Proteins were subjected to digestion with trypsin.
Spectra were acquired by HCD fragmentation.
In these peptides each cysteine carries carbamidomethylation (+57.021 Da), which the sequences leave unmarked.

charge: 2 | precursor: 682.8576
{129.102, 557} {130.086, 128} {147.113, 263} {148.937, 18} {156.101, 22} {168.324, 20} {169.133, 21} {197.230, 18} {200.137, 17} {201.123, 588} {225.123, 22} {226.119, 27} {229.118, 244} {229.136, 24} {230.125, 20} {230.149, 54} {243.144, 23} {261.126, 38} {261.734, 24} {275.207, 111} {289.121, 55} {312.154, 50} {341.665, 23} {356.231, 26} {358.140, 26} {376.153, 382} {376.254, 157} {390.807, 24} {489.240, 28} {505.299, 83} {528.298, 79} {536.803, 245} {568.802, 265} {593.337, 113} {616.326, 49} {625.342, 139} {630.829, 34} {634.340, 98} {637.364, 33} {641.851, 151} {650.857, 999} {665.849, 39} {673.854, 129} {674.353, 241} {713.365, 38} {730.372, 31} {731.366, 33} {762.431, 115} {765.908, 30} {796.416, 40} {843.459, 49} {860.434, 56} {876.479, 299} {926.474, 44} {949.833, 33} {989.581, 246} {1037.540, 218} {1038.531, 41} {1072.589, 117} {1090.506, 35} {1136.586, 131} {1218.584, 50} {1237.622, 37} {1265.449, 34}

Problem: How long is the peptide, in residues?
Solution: Its length is 11 residues.

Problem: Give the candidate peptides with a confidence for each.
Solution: DIM(ox)LNKEETKK
Assignment confidence: 99%

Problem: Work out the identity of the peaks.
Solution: 147.113 [y1], 275.207 [y2], 376.254 [y3], 505.299 [y4], 634.340 [y5], 762.431 [y6], 876.479 [y7], 1136.586 [y9], 568.802 [y9²⁺], 625.342 [y10²⁺], 229.118 [b2], 376.153 [b3], 489.240 [b4], 731.366 [b6], 1090.506 [b9], 1218.584 [b10], 129.102 [y1-H2O], 130.086 [y1-NH3], 616.326 [y5-H2O], 536.803 [y9-CH4SO²⁺], 312.154 [b3-CH4SO], 358.140 [b3-H2O], 713.365 [b6-H2O], 796.416 [b7-CH4SO], 201.123 [a2], 650.857 [parent-CH4SO²⁺], 673.854 [parent-H2O²⁺], 674.353 [parent-NH3²⁺], 230.149 [int TK], 243.144 [int NK], 261.126 [int IM(ox)], 356.231 [int LNK]

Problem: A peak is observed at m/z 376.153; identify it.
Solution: The signal at m/z 376.153 corresponds to b3, namely the first 3 residues (DIM), charge 1+.

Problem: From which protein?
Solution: CD40 ligand (CD40LG, P29965), residues 97 to 107.

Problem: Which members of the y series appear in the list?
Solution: y1, y2, y3, y4, y5, y6, y7, y9 and y10.

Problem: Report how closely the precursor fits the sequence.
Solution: The mass error is -0.8 ppm, as the calculated m/z is 682.8581.